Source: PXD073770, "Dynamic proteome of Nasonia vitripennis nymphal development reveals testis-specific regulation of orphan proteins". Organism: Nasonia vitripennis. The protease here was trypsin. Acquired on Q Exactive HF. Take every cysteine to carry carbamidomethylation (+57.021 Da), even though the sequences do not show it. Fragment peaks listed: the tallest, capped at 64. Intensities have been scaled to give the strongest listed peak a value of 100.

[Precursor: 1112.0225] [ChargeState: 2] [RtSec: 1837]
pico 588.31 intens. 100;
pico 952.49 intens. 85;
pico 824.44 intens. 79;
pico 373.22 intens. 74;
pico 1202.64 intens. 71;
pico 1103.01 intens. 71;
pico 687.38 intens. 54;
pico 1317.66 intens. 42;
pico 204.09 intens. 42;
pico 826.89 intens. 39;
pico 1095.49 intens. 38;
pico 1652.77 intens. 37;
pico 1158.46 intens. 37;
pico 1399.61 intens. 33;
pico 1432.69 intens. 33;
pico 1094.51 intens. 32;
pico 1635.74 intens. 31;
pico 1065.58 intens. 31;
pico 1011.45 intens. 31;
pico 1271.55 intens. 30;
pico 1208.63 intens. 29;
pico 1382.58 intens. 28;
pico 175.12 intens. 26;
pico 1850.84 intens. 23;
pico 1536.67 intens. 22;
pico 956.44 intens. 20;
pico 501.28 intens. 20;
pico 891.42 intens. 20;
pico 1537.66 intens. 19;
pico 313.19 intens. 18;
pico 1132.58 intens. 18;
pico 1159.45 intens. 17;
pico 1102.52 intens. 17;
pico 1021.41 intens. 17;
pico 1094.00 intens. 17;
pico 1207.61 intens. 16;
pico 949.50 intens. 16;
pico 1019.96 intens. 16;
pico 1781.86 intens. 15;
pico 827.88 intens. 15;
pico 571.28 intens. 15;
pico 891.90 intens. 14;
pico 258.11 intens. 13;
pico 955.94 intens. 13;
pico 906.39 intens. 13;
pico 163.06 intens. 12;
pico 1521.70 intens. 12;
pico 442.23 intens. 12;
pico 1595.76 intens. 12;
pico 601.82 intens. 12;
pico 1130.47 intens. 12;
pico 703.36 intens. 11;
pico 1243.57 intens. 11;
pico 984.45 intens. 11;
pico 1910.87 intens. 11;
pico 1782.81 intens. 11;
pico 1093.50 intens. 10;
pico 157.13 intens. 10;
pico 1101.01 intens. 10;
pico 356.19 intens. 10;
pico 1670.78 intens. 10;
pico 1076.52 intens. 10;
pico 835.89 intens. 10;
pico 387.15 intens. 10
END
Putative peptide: ALQEEGYDDHIQHVSQPTR (very strong)
Mods: none
Elemental formula: C94H143N29O34
Intensity explained: 75%
Bond coverage: 17 of 18
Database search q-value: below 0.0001
Precursor neutral mass: 2222.030 Da
Ion assignments:
mz,ion
588.31,y5
952.49,y8
824.44,y7
373.22,y3
1202.64,y10
1103.01,precursor-H2O²⁺
687.38,y6
1317.66,y11
826.89,y14²⁺
1652.77,y14
1158.46,b10
1399.61,b12
1432.69,y12
1635.74,b14
1065.58,y9
1011.45,y17-NH3²⁺
1271.55,b11
1382.58,b12-NH3
175.12,y1
1850.84,b16
1536.67,b13
956.44,y16²⁺ iso1
501.28,y4
891.42,y15²⁺
313.19,b3
1021.41,b9
1019.96,y17²⁺
258.11,QE internal
955.94,y16²⁺
906.39,b8
442.23,b4
1595.76,y13
601.82,y10²⁺
1130.47,a10
1243.57,a11
1910.87,y16
157.13,a2
356.19,y3-NH3
1076.52,y18²⁺
387.15,QEE internal